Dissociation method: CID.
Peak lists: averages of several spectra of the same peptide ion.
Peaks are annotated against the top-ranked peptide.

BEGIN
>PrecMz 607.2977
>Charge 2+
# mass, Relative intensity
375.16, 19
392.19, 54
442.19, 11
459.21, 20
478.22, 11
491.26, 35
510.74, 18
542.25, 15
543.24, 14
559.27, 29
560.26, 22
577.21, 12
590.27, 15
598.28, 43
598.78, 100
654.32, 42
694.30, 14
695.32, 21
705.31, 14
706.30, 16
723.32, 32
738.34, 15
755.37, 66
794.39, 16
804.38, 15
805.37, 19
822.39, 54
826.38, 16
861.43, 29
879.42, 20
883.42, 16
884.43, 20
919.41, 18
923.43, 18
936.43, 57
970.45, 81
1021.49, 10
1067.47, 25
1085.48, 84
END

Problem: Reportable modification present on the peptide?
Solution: No.

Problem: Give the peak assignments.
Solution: 375.16 -> y3-NH3, 392.19 -> y3, 442.19 -> b4-NH3, 459.21 -> b4, 478.22 -> internal TYVN, 491.26 -> y4, 542.25 -> b5-H2O, 560.26 -> b5, 598.28 -> prec-H2O^2, 598.78 -> prec-NH3^2, 654.32 -> y5, 695.32 -> a6, 705.31 -> b6-H2O, 706.30 -> b6-NH3, 723.32 -> b6, 738.34 -> y6-NH3, 755.37 -> y6, 794.39 -> a7, 804.38 -> b7-H2O, 805.37 -> b7-NH3, 822.39 -> b7, 883.42 -> y7, 919.41 -> b8-NH3, 936.43 -> b8, 970.45 -> y8, 1067.47 -> b9, 1085.48 -> y9

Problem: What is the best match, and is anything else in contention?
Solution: KDSQTYVNMK
Conf.: almost certain